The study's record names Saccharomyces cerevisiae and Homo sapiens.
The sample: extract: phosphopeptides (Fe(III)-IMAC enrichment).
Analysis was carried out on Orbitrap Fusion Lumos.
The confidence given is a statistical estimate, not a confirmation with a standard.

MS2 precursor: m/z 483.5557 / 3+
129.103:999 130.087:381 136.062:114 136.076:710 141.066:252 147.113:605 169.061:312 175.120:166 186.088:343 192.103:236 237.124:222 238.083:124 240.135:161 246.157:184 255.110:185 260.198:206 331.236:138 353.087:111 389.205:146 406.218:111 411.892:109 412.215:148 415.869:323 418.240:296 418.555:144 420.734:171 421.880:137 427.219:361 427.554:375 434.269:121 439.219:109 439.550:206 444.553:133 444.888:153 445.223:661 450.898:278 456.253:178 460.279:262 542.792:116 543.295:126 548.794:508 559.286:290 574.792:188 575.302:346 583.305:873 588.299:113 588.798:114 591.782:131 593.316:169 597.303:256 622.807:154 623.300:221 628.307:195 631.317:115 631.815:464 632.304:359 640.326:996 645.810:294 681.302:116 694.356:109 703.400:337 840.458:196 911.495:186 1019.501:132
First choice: ANS[Phospho]GQAHKDEALK
Certainty: 99%
Runners-up: -
Mods: phosphorylation on S3; Error: -0.3 ppm; Matched intensity: 46%; Backbone bonds with an ion: 10 of 12; Observed mass: 1447.645 Da
Explained peaks: 129.10 y1-H2O | 130.09 y1-NH3 | 147.11 y1 | 169.06 b2-NH3 | 186.09 b2 | 255.11 b3-H3PO4 | 260.20 y2 | 331.24 y3 | 353.09 b3 | 412.22 y7-NH3^2 | 420.73 y7^2 | 450.90 precursor-H3PO4^3 | 456.25 y8^2 | 460.28 y4 | 548.79 y10^2 | 575.30 y5 | 583.31 y11-H3PO4^2 | 640.33 y12-H3PO4^2 | 703.40 y6 | 840.46 y7 | 911.50 y8